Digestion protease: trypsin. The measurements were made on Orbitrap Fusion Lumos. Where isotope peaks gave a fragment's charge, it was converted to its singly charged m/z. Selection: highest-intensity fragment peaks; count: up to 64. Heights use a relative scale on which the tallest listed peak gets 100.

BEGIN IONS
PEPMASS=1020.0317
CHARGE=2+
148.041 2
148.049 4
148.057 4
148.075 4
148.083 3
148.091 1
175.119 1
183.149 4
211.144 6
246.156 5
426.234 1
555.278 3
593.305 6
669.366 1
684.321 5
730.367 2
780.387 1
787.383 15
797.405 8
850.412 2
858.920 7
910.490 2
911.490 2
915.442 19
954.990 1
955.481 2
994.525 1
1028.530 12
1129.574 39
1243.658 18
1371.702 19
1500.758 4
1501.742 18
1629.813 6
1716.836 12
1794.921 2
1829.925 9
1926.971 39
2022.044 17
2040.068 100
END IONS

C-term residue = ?
R = arginine.

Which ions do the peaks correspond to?
175.12 = y(1) +R, 246.16 = y(2) +A, 593.31 = y(5) +AFE, 730.37 = y(6) +H, 787.38 = y(7) +G, 915.44 = y(8) +Q, 1028.53 = y(9) +L, 1129.57 = y(10) +T, 1371.70 = y(12) +EI, 1500.76 = y(13) +E, 211.14 = b(2) +IP, 797.41 = b(7), 910.49 = b(8) +I, 183.15 = a(2), 426.23 = internal PLSQ, 555.28 = internal PLSQE, 684.32 = internal PLSQEE

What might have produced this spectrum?
IPLSQEEITLQGHAFEAR [99%]

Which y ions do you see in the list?
y1, y2, y5, y6, y7, y8, y9, y10, y12 and y13.